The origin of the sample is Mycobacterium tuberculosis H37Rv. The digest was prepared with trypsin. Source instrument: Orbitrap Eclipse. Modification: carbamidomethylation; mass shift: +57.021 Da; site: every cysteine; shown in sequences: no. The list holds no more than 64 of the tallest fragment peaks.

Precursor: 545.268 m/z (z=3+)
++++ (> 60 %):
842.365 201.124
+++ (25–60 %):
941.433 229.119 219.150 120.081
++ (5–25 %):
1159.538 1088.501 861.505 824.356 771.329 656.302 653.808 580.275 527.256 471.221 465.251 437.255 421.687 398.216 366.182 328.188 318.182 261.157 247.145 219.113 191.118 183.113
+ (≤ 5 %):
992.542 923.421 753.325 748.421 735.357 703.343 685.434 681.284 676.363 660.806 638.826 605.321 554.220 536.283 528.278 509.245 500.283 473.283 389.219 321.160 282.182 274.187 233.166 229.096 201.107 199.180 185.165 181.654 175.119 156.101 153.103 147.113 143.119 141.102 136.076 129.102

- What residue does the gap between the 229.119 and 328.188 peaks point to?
  Between the peaks lies a gap of 99.069, matching valine (V), for which the residue mass is 99.068.

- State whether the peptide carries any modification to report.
  No, nothing to report.

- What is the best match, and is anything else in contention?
  DLVFAFVADEEHGGK [99%]

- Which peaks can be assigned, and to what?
  m/z 120.08: imm. F
m/z 129.10: y1-H2O
m/z 147.11: y1
m/z 191.12: int. FA-CO
m/z 201.12: a2
m/z 219.11: int. FA
m/z 219.15: int. VF-CO
m/z 229.12: b2
m/z 247.15: int. VF
m/z 261.16: y3
m/z 318.18: int. VFA
m/z 328.19: b3
m/z 366.18: int. FAF
m/z 389.22: int. AFVA
m/z 398.22: y4
m/z 421.69: y8^2+
m/z 465.25: int. VFAF
m/z 471.22: y9^2+
m/z 509.25: y5-H2O
m/z 527.26: y5
m/z 528.28: b5-H2O
m/z 580.28: y11^2+
m/z 653.81: y12^2+
m/z 656.30: y6
m/z 703.34: y13^2+
m/z 753.33: y7-H2O
m/z 771.33: y7
m/z 824.36: y8-H2O
m/z 842.37: y8
m/z 923.42: y9-H2O
m/z 941.43: y9
m/z 1088.50: y10
m/z 1159.54: y11

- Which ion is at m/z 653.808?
  The peak at m/z 653.808 is assigned to y12^2+, which represents the last 12 residues (FAFVADEEHGGK), charge 2+.